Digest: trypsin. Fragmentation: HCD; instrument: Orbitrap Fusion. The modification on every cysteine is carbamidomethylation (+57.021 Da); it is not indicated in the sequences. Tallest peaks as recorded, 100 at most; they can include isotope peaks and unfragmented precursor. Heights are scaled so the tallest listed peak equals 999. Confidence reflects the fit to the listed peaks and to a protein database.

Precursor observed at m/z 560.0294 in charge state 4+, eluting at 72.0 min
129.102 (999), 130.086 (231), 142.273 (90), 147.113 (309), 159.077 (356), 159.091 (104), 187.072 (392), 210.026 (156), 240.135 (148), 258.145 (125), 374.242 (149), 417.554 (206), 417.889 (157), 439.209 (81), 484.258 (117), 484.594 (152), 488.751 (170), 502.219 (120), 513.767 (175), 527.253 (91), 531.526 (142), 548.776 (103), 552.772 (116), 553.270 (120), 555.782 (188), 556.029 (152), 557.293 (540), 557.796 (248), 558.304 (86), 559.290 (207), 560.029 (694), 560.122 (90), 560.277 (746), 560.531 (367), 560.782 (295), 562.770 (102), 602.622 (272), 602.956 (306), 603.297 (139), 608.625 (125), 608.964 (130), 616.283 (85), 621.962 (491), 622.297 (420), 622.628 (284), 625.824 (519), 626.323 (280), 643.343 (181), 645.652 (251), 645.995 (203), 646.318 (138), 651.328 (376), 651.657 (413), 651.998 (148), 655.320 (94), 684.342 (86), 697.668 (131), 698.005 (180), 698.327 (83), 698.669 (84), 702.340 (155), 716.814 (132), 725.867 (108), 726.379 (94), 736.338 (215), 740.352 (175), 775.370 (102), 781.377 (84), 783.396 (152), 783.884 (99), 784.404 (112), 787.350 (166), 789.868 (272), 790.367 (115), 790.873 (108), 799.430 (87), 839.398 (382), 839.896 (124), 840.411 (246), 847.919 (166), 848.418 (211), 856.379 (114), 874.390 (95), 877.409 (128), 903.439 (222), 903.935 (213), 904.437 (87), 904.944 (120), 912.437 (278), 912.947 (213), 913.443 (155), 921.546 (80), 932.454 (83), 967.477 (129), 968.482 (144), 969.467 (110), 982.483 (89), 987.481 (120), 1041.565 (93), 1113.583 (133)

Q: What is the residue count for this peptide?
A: It contains 19 residues.

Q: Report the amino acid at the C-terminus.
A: Lysine, written K.

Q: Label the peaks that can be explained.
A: y1-H2O (129.102) | y1-NH3 (130.086) | y1 (147.113) | a2 (159.077) | imm W (159.091) | b2 (187.072) | a3 (258.145) | y3 (374.242) | y10+++ (417.554) | y10+++ 13C (417.889) | y12+++ (484.258) | y12+++ 13C (484.594) | int(KEED) (502.219) | y9-NH3++ (548.776) | precursor-NH3++++ (555.782) | precursor-NH3++++ 13C (556.029) | y9++ (557.293) | y9++ 13C (557.796) | precursor++++ (560.029) | precursor++++ 13C (560.277) | precursor++++ 13C2 (560.531) | precursor++++ 13C3 (560.782) | b10++ (562.770) | y15+++ (608.625) | y15+++ 13C (608.964) | b16+++ (621.962) | b16+++ 13C (622.297) | b16+++ 13C2 (622.628) | y10++ (625.824) | y10++ 13C (626.323) | y6 (643.343) | y16+++ (651.328) | y16+++ 13C (651.657) | y16+++ 13C2 (651.998) | y17+++ (684.342) | b18+++ (697.668) | b18+++ 13C (698.005) | y12++ (725.867) | y13++ (783.396) | b7 (787.350) | y7 (799.430) | y14-NH3++ (839.398) | y14-NH3++ 13C (839.896) | y14++ (847.919) | y14++ 13C (848.418) | b8-H2O (856.379) | b8 (874.390) | y15-H2O++ (903.439) | y15-H2O++ 13C (903.935) | y15-H2O++ 13C2 (904.437) | y15-H2O++ 13C3 (904.944) | y15++ (912.437) | y15++ 13C (912.947) | y15++ 13C2 (913.443) | b16++ (932.454) | y16-H2O++ (967.477) | b9-H2O (969.467) | b9 (987.481) | y9 (1113.583)

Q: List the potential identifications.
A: DAVKEEDSLHWQRPGDVQK [99%]

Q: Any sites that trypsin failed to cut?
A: 1; cleavage was missed after K4.

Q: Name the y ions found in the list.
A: y1, y3, y6, y7, y9, y10, y12, y13, y14, y15, y16 and y17.

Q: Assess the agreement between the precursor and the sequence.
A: Calculated m/z: 560.0291; error: +0.6 ppm.